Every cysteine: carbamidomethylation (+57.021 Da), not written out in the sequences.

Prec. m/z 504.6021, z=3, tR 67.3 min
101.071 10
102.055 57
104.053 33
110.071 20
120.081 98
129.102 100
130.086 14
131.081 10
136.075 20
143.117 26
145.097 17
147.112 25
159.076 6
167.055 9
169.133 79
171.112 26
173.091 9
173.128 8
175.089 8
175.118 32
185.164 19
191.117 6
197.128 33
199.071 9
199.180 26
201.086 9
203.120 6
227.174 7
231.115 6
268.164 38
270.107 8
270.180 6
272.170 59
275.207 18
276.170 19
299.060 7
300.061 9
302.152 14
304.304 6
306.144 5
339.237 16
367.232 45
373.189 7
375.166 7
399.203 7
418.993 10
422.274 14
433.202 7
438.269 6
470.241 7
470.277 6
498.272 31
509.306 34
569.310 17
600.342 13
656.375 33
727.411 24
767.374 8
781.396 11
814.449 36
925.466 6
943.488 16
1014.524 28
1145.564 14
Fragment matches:
147.11  y1+ +K
275.21  y2+ +K
422.27  y3+ +F
509.31  y4+ +S
656.38  y5+ +F
727.41  y6+ +A
814.45  y7+ +S
943.49  y8+ +E
1014.52  y9+ +A
1145.56  y10+ +M
197.13  b2+ +PV
268.16  b3+ +A
367.23  b4+ +V
498.27  b5+ +M
569.31  b6+ +A
129.10  y1-H2O+
130.09  y1-NH3+
925.47  y8-H2O+
767.37  b8-H2O+
169.13  a2+
339.24  a4+
470.28  a5+
131.08  SA-CO internal
143.12  VA-CO internal
159.08  SA internal
171.11  VA internal
173.09  AE-CO internal
201.09  AE internal
203.12  VM-CO internal
231.12  VM internal
270.18  VAV internal
276.17  FK internal
302.15  AVM internal
306.14  SAF internal
373.19  AVMA internal
102.06  imm E
104.05  imm M
120.08  imm F
Hits: {"PVAVMAESAFSFKK": "99%"}
Mods: none
Formula: C70H110N16O19S
Calculated mass: 1510.7854 Da
Mass error: -0.6 ppm
Bond coverage: 12 of 13
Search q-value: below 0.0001
Taxon: Homo sapiens
Observed mass: 1510.784 Da

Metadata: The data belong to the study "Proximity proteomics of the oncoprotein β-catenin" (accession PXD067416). The sample is from Homo sapiens. Sample details: strain: HEK293T; material: cells, streptavidin pull-down of biotinylated proteins; treatment: biotin; dose: 500 µM biotin; time: 3 h biotin labelling; medium: DMEM with 10% fetal bovine serum. The protease used was trypsin. The measurements used LTQ Orbitrap Velos as the mass spectrometer and HCD for fragmentation.